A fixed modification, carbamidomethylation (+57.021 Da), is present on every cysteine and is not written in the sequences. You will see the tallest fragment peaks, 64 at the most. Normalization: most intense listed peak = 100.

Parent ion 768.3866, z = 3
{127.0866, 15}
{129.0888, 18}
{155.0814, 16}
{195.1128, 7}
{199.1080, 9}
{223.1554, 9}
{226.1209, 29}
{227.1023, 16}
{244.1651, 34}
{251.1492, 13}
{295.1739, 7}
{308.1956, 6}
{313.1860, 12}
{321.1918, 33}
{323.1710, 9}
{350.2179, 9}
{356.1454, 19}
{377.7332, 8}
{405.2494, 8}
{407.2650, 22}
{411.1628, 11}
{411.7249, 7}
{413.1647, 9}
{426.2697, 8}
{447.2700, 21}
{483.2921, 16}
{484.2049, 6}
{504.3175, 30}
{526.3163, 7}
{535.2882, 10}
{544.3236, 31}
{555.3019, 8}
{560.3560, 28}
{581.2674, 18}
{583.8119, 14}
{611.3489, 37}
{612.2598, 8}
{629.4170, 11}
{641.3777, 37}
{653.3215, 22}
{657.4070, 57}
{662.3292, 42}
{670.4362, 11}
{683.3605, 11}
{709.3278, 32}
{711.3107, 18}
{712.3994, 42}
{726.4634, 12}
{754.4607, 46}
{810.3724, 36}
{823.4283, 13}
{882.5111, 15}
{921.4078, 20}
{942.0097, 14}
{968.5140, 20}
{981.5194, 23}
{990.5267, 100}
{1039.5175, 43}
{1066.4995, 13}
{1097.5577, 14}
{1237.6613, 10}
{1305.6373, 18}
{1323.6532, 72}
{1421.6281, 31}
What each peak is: GP-CO internal (127.0866) | GP internal (155.0814) | PP internal (195.1128) | PE-CO internal (199.1080) | HI-CO internal (223.1554) | b3 (226.1209) | PE internal (227.1023) | y2 (244.1651) | HI internal (251.1492) | a4 (295.1739) | PPL internal (308.1956) | y3-H3PO4 (313.1860) | b4 (323.1710) | LVH internal (350.2179) | PEE internal (356.1454) | PPPL internal (405.2494) | PPLV internal (407.2650) | y3 (411.1628) | PEEG internal (413.1647) | y4-H3PO4 (426.2697) | PLVH internal (447.2700) | y5-H3PO4 (483.2921) | PEEGA internal (484.2049) | PPPLV internal (504.3175) | PPLVH internal (544.3236) | PLVHI internal (560.3560) | y5 (581.2674) | y7-H3PO4 (611.3489) | PEEGAQ internal (612.2598) | PPPLVH internal (641.3777) | PPLVHI internal (657.4070) | y14-H3PO4^2+ (662.3292) | b14^2+ (683.3605) | y7 (709.3278) | y14^2+ (711.3107) | y8-H3PO4 (712.3994) | y8 (810.3724) | b9 (882.5111) | y9-NH3 (921.4078) | y19-H3PO4^2+ (942.0097) | y11-H3PO4 (968.5140) | y20-H3PO4^2+ (990.5267) | y20^2+ (1039.5175) | y11 (1066.4995) | y12-H3PO4 (1097.5577) | b12 (1237.6613) | y14-H3PO4 (1323.6532) | y14 (1421.6281)
Candidates:
#1 AGPPPLVHIPEEGAQTGAGLS[+79.9663]PK, 0.99
Elemental formula: C99H160N27O34P
Calculated monoisotopic mass: 2302.1359 Da
Precursor mass error: +0.9 ppm
Bond coverage: 10 of 22
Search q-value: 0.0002
Organism: Homo sapiens

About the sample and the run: The sample material stems from Homo sapiens. Enzymatic digestion was performed using trypsin. MS instrument: Q Exactive Plus.